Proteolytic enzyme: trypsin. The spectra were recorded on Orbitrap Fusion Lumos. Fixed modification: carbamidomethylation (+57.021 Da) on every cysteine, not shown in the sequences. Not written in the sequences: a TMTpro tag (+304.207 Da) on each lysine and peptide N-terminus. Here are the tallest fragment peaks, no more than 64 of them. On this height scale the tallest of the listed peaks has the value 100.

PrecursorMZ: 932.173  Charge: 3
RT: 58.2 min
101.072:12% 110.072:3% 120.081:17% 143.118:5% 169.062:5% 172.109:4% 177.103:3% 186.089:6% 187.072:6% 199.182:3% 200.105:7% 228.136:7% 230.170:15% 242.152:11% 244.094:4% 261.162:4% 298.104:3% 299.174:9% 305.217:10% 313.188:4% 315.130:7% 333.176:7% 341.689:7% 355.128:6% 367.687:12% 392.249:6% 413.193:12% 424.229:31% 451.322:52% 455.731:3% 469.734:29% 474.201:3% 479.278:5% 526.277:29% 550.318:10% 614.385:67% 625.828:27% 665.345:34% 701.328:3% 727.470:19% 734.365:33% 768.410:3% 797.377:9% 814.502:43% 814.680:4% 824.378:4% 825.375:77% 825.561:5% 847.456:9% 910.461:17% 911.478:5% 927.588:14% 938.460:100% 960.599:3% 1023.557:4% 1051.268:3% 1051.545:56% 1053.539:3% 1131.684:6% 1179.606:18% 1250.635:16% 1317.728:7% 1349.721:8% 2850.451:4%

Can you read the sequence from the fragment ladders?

The precursor's neutral mass is 2793.497 Da, given m/z 932.173 and charge 3+.

Start at 19.018 (water plus a proton) and follow the y series from the C-terminus:
y1 451.322: +432.304 = K(+304.21)
y2 614.385: +163.063 = Y
y3 727.470: +113.085 = L/I
y4 814.502: +87.032 = S
y5 927.588: +113.086 = L/I
y7 1131.684: +204.096 = a gap that could be F + G
The whole peptide (MH+) lies 1662.82 above the last y ion, matching a gap of unknown composition

The b series goes from the N-terminus, and its starting value is a proton (1.007):
b1 392.249: +391.242 = S with the terminal +304.21
b2 479.278: +87.029 = S
b3 550.318: +71.040 = A
b4 665.345: +115.027 = D
b5 825.375: +160.030 = C(+57.02)
b6 938.460: +113.085 = L/I
b7 1051.545: +113.085 = L/I
b8 1179.606: +128.061 = Q
b9 1250.635: +71.029 = A
b10 1349.721: +99.086 = V

b 1349.721 plus y 1131.684 differs from the neutral mass plus two protons by 314.11 = a gap of unknown composition

These steps get as far as SSADCLLQAV<314.11><204.096>LSLYK, leaving the gaps open. Each L may be isoleucine.

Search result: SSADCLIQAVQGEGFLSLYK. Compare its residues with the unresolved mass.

The gap of 314.11 is QGE, calculated 314.123.
The gap of 204.096 is GF, calculated 204.090.
Peptide mass: 2793.487 Da (calculated).

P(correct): 0.99
Assigned peaks:
| m/z | ion |
|---|---|
| 101.07 | immonium Q |
| 120.08 | immonium F |
| 172.11 | internal QA-CO |
| 186.09 | internal QG |
| 187.07 | internal AD |
| 200.11 | internal QA |
| 228.14 | internal VQ |
| 242.15 | internal IQ |
| 244.09 | internal GEG |
| 261.16 | internal FL |
| 299.17 | internal QAV |
| 305.22 | whole tag |
| 313.19 | internal IQA |
| 315.13 | internal QGE |
| 392.25 | b1 |
| 451.32 | y1 |
| 479.28 | b2 |
| 550.32 | b3 |
| 614.39 | y2 |
| 665.35 | b4 |
| 727.47 | y3 |
| 797.38 | a5 |
| 814.50 | y4 |
| 825.38 | b5 |
| 910.46 | a6 |
| 927.59 | y5 |
| 938.46 | b6 |
| 1023.56 | a7 |
| 1051.55 | b7 |
| 1131.68 | y7 |
| 1179.61 | b8 |
| 1250.64 | b9 |
| 1349.72 | b10 |